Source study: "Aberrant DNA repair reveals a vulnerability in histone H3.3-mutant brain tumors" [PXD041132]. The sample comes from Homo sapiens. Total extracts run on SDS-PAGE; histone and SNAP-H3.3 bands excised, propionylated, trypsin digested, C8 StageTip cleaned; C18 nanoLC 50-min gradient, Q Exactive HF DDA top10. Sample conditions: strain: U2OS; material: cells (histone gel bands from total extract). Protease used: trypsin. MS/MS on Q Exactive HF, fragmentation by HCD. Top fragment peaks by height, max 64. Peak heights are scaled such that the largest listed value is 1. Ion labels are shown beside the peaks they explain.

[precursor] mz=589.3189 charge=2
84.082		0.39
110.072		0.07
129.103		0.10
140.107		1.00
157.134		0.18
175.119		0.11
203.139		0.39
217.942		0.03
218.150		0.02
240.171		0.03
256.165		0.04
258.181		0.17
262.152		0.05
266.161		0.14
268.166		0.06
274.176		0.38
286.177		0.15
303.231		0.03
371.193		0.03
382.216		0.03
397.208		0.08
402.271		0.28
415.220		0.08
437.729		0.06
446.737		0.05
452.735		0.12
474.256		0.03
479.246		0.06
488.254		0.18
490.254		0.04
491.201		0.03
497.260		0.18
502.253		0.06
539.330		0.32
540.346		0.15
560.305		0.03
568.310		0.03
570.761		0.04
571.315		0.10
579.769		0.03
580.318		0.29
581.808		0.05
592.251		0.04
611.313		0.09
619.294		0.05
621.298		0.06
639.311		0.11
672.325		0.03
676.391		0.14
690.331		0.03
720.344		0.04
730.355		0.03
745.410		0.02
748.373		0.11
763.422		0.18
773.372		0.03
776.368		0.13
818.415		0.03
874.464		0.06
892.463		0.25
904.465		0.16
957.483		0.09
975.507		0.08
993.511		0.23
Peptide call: no peptide assigned
Observed mass: 1176.623 Da